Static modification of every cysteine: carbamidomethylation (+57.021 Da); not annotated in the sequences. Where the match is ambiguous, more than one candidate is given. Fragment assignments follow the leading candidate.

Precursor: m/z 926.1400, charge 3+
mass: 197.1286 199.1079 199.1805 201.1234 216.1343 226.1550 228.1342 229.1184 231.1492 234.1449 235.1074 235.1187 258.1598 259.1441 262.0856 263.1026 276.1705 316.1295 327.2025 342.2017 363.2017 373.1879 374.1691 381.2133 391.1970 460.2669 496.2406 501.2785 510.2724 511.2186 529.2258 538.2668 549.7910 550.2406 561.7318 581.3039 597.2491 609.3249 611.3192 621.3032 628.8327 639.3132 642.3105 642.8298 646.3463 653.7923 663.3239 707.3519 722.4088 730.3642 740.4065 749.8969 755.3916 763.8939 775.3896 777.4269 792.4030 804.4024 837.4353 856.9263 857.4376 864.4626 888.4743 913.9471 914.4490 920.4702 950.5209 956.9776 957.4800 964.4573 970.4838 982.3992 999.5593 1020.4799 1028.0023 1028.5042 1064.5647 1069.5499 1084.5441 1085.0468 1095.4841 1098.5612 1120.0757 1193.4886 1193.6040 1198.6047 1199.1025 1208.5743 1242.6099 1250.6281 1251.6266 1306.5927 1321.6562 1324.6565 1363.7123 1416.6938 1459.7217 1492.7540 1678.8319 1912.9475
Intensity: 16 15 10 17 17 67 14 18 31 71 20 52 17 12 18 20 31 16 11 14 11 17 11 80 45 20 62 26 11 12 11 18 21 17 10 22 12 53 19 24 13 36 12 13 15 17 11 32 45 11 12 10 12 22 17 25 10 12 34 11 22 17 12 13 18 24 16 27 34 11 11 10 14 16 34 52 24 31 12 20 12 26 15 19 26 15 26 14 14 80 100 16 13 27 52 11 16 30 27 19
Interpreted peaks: y2 at 234.1449, y3 at 381.2133, y4 at 496.2406, y5 at 609.3249, y6 at 722.4088, y7 at 837.4353, y8 at 950.5209, y9 at 1064.5647, y10 at 1193.6040, y11 at 1250.6281, y12 at 1363.7123, y13 at 1492.7540, y14 at 1678.8319, y16 at 1912.9475, y16++ at 956.9776, y18++ at 1069.5499, y19++ at 1120.0757, y22++ at 1324.6565, b2 at 276.1705, b3 at 391.1970, b4 at 538.2668, b5 at 639.3132, b7 at 864.4626, b9++ at 549.7910, b10++ at 642.8298, b11++ at 707.3519, b12++ at 763.8939, b13++ at 792.4030, b14++ at 856.9263, b15++ at 913.9471, b16++ at 970.4838, b17++ at 1028.0023, b18++ at 1084.5441, b20++ at 1198.6047, y2-H2O at 216.1343, y21-NH3++ at 1242.6099, b2-H2O at 258.1598, b2-NH3 at 259.1441, b3-H2O at 373.1879, b3-NH3 at 374.1691, b5-H2O at 621.3032, a3 at 363.2017, a4 at 510.2724, a5 at 611.3192, p-NH3+++ at 920.4702, internal-TP at 199.1079, internal-LD-CO at 201.1234, internal-PK at 226.1550, internal-NL at 228.1342, internal-LD at 229.1184, internal-FS at 235.1074, internal-PH at 235.1187, internal-FD at 263.1026, internal-WE at 316.1295, internal-TPK at 327.2025, internal-LDI at 342.2017, internal-PKPH at 460.2669, internal-FDFT at 511.2186, internal-PHWE at 550.2406, internal-PKPHW at 646.3463, internal-PHWEI at 663.3239, internal-PKPHWE at 775.3896, b15++ iso1 at 914.4490, y16++ iso1 at 957.4800, b17++ iso1 at 1028.5042, b18++ iso1 at 1085.0468, b20++ iso1 at 1199.1025, y11 iso1 at 1251.6266
Peptide call: KFDFTPKPHWEIGENLDILDFSK
Confidence: confident
Formula: C131H190N30O37
Intensity explained: 79%
Backbone bonds with an ion: 19 of 22
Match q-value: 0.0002
Species: Acetivibrio thermocellus

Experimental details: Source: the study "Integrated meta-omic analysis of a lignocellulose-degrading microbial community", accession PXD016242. Recorded for this sample: organism: SEM1b microbial consortium (Ruminiclostridium thermocellum, Coprothermobacter proteolyticus, Methanothermobacter thermautotrophicus and others); material: cells from culture; medium: spruce cellulose medium; time: 23 h. Protein digestion was performed with trypsin. Acquisition details: instrument Q Exactive, fragmentation HCD.